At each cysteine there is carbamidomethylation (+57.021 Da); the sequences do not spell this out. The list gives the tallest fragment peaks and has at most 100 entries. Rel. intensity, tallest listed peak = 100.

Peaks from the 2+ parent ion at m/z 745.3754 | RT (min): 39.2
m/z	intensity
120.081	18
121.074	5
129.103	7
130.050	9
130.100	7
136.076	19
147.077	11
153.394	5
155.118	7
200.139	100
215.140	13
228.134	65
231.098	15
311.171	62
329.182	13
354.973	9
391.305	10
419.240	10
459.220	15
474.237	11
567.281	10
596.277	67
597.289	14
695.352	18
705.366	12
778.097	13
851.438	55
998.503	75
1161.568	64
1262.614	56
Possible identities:
1. NLTYFGVVHGPSAQ: 99%
Modified residues: none | Calculated monoisotopic mass: 1488.7361 Da | Share of listed intensity explained: 84% | Protein: WD repeat-containing protein 54 (WDR54, Q9H977) | Observed mass: 1488.736 Da | Stretches of unproven order: N1-L2, G6-V7, G10-A13
Peak labels: immonium F (120.081), y1-NH3 (130.050), immonium Y (136.076), y1 (147.077), a2 (200.139), int(LT) (215.140), b2 (228.134), b3-H2O (311.171), b3 (329.182), y5 (459.220), b4-H2O (474.237), y6 (596.277), y7 (695.352), y9 (851.438), y10 (998.503), y11 (1161.568), y12 (1262.614)

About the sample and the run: Biological source: Homo sapiens. For these spectra the fragmentation method was HCD.